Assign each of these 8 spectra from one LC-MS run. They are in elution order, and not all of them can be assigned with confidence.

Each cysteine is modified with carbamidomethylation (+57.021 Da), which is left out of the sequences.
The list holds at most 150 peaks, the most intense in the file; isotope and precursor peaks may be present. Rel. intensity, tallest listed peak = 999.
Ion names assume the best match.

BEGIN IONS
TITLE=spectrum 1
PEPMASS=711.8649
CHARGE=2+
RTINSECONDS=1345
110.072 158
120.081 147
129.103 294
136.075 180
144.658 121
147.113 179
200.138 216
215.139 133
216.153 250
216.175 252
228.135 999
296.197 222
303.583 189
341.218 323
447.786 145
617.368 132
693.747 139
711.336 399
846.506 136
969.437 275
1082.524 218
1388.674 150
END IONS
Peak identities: y1 (147.11) | y8 (969.44) | y9 (1082.52) | b2 (228.14) | b3 (341.22) | y1-H2O (129.10) | a2 (200.14) | immonium Y (136.08)
Match: INLLSNNYNTEK
Posterior probability: 0.90

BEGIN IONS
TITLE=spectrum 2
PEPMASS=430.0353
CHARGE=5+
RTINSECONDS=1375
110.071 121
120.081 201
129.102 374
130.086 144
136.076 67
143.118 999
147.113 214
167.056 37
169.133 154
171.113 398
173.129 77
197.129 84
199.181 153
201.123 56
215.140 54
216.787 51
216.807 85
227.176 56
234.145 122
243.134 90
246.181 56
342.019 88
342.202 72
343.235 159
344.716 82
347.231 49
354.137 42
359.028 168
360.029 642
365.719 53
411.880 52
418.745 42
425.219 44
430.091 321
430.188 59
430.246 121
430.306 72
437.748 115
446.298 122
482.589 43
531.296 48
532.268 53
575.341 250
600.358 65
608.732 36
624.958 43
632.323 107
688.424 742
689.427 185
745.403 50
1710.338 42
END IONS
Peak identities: y1 (147.11) | y2 (246.18) | y3 (343.24) | y6²⁺ (365.72) | y8²⁺ (437.75) | y13³⁺ (482.59) | b2 (171.11) | b6 (600.36) | y1-H2O (129.10) | y1-NH3 (130.09) | b7-H2O²⁺ (342.20) | a2 (143.12) | internal KPGF (430.25) | immonium H (110.07) | immonium F (120.08)
Match: GIKPGFTPVM[Oxidation]DLGSHHIPVK
Posterior probability: 0.90

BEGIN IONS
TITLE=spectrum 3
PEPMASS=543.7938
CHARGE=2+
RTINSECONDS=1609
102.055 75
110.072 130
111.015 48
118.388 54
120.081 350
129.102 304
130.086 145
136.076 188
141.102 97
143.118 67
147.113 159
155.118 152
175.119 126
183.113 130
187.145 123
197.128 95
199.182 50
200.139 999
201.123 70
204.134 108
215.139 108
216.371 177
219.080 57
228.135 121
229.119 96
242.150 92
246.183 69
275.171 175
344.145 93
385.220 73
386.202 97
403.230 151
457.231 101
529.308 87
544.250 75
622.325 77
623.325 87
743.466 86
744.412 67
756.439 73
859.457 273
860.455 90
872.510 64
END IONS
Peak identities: y1 (147.11) | y2 (204.13) | y3 (275.17) | y4 (403.23) | y8 (859.46) | b2 (228.14) | y1-H2O (129.10) | y1-NH3 (130.09) | y4-H2O (385.22) | y4-NH3 (386.20) | a2 (200.14) | internal ID-CO (201.12) | internal ID (229.12) | internal IQ (242.15) | internal IDD (344.15) | internal IDDL (457.23) | y8+i (860.46)
Match: NIDDLIQAGK
Posterior probability: 0.95

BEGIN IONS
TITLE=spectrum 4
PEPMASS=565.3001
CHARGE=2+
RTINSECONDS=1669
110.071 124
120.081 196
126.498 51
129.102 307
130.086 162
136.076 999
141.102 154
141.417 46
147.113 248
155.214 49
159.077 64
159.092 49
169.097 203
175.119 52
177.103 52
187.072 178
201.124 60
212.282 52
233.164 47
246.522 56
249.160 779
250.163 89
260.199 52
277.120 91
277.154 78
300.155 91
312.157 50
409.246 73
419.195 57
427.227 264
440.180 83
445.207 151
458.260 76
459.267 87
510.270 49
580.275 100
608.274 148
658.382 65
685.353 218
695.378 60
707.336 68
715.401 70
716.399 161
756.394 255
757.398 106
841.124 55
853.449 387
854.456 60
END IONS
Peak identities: y1 (147.11) | y3 (409.25) | y5 (685.35) | y6 (756.39) | y7 (853.45) | y7²⁺ (427.23) | b2 (277.15) | y1-H2O (129.10) | y1-NH3 (130.09) | a2 (249.16) | internal PA-CO (141.10) | internal PA (169.10) | internal FE (277.12) | internal FEY (440.18) | internal PAFE (445.21) | internal PAFEY (608.27) | internal PAFEYV (707.34) | immonium F (120.08) | immonium Y (136.08) | a2+i (250.16) | y6+i (757.40) | y7+i (854.46)
Match: YIPAFEYVK
Posterior probability: 0.90

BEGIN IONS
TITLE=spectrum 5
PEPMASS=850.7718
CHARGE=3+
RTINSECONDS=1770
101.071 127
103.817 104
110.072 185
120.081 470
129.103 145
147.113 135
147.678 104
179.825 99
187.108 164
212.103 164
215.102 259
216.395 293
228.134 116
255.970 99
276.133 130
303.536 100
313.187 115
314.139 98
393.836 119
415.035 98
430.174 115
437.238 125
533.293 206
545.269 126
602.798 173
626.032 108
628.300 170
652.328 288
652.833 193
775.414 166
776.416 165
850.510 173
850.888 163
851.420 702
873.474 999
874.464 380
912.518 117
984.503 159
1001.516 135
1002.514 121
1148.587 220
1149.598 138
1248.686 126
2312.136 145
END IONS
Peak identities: y1 (147.11) | y5 (533.29) | y9 (873.47) | y9²⁺ (437.24) | y10 (1001.52) | y11 (1148.59) | b2 (215.10) | b7 (775.41) | b11²⁺ (602.80) | b12²⁺ (652.33) | y1-H2O (129.10) | y10-NH3 (984.50) | a2 (187.11) | internal QV (228.13) | internal FQ (276.13) | internal PGM[Oxidation]Q (430.17) | immonium Q (101.07) | immonium F (120.08) | b12²⁺+i (652.83) | b7+i (776.42) | y10+i (1002.51) | y11+i (1149.60)
Match: VDSGFIRPGM[Oxidation]QVVFQPSGVTGEVK
Posterior probability: 0.90

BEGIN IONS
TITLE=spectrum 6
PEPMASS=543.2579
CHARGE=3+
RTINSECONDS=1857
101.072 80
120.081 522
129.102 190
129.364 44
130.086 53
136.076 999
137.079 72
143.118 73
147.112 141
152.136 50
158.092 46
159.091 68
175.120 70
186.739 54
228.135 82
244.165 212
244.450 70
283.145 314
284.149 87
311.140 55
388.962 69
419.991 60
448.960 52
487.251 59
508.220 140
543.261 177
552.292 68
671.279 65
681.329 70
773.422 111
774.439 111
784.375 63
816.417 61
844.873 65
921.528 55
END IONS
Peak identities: y1 (147.11) | y4 (508.22) | y5 (671.28) | y6 (784.38) | b5 (552.29) | b6 (681.33) | y1-H2O (129.10) | y1-NH3 (130.09) | internal PLFE (487.25) | immonium F (120.08) | immonium Y (136.08) | immonium Y+i (137.08)
Match: GHPLFEYLYSCNK
Posterior probability: 0.95

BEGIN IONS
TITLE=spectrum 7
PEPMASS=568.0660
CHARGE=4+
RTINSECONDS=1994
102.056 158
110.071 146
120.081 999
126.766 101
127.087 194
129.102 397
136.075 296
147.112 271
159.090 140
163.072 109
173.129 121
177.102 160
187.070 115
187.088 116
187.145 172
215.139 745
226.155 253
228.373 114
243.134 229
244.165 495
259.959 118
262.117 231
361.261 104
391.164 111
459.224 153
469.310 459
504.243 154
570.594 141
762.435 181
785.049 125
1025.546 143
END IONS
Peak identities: y1 (147.11) | y2 (244.17) | y4 (469.31) | y9 (1025.55) | y14²⁺ (762.44) | b2 (243.13) | b4 (504.24) | y1-H2O (129.10) | y2-H2O (226.16) | a2 (215.14) | internal EG (187.07) | internal FN (262.12) | immonium E (102.06) | immonium F (120.08)
Match: LEFNELGSLLKQEGEIPKPK
Posterior probability: 0.90

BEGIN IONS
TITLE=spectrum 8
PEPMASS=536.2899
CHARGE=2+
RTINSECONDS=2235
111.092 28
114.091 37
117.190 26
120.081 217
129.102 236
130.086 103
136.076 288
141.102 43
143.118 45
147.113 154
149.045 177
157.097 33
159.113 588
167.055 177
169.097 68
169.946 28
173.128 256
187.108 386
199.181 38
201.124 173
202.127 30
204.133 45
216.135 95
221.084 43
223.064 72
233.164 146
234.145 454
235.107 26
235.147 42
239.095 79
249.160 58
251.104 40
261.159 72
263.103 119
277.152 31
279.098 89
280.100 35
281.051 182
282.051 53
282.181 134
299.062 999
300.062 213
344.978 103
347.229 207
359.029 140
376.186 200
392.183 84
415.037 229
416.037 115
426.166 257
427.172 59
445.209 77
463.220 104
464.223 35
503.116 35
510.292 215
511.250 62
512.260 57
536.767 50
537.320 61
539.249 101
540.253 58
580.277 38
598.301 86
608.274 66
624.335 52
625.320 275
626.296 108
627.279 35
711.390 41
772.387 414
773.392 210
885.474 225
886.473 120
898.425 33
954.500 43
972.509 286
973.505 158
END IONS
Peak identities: none
Match: not identified

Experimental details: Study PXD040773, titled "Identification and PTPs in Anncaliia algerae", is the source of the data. Sample species: Anncaliia algerae. Conditions of this sample: material: purified polar tubes from germinated spores; extract: total extract: 2.5% SDS with 100 mM DTT. The digesting enzyme was trypsin. The measurements used Q Exactive HF as the mass spectrometer and HCD for fragmentation.